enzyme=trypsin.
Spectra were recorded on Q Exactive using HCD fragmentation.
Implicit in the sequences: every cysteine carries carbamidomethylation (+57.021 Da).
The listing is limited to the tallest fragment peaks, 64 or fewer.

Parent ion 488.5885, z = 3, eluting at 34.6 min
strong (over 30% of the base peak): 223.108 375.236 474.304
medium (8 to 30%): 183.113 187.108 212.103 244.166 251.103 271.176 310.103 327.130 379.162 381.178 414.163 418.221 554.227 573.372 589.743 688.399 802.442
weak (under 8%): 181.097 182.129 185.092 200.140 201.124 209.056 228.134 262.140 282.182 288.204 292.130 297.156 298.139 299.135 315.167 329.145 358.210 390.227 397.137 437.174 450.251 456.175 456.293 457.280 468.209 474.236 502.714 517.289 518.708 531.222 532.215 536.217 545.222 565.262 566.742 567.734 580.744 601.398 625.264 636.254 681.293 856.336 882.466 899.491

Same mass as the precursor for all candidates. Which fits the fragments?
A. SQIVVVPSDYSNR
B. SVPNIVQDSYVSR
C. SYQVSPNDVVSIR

SYQVSPNDVVSIR, option C.

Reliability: very strong
Matched peaks: 183.113 -> int. SI-H2O, 185.092 -> int. SP, 187.108 -> int. VS, 200.140 -> int. QV-CO, 201.124 -> int. SI, 212.103 -> int. PN, 223.108 -> a2, 228.134 -> int. QV, 251.103 -> b2, 271.176 -> y2-NH3, 288.204 -> y2, 292.130 -> int. YQ, 297.156 -> int. QVS-H2O, 299.135 -> int. SPN, 315.167 -> int. QVS, 327.130 -> int. PND, 329.145 -> int. NDV, 358.210 -> y3-NH3, 375.236 -> y3, 379.162 -> b3, 414.163 -> int. SPND, 450.251 -> y8++, 456.293 -> y4-H2O, 457.280 -> y4-NH3, 474.304 -> y4, 565.262 -> b5, 573.372 -> y5, 688.399 -> y6, 802.442 -> y7, 882.466 -> y8-NH3, 899.491 -> y8